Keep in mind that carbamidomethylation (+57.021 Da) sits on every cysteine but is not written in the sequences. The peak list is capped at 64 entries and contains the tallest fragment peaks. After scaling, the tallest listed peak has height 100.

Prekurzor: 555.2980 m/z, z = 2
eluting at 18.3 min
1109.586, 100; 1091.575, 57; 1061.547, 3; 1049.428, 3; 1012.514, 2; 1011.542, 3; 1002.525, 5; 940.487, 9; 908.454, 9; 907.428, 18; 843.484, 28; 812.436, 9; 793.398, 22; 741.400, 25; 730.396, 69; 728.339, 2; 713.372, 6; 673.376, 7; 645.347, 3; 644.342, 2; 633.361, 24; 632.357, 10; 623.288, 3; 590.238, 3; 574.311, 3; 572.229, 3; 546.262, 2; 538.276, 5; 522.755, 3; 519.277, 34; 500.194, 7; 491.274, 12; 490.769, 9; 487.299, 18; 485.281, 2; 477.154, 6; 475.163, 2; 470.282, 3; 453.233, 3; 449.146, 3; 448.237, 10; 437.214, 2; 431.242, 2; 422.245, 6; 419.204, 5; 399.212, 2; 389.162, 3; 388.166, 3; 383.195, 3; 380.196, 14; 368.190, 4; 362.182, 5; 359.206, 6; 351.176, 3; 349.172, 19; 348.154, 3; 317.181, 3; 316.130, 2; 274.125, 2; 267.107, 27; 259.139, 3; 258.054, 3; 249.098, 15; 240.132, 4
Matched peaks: y3 at 359.206 | y4 at 487.299 | y5 at 673.376 | y6 at 730.396 | y7 at 843.484 | y7^2+ at 422.245 | y8^2+ at 490.769 | b2 at 267.107 | b3 at 380.196 | b4 at 437.214 | b5 at 623.288 | y6-NH3 at 713.372 | b2-H2O at 249.098 | b3-H2O at 362.182 | b4-H2O at 419.204 | precursor at 1109.586
Peptide call: EHLGWKPSR
Posterior probability: 99%
Chemical formula: C50H76N16O13; Calculated mass: 1108.5778 Da; Error: +3.3 ppm; Share of listed intensity explained: 46%; Protein match: UDP-glucose 4-epimerase (CCNA_02466, A0A0H3CAI7); Organism: Caulobacter vibrioides; Order not fixed by the main ion series: P7-R9
Another precursor seems to contribute: AENCIAVDSK/2 at m/z 553.76, with y3 at 349.172 | y4 at 448.237 | b4 at 475.163 | y5 at 519.277 | y6 at 632.357

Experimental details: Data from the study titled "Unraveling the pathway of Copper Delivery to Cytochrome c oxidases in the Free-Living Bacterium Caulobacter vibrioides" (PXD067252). Organism(s): Caulobacter vibrioides NA1000. Recorded for this sample: strain: NA1000; material: whole cells. The protein sample was treated with trypsin for digestion. Mass spectrometer used: timsTOF Pro.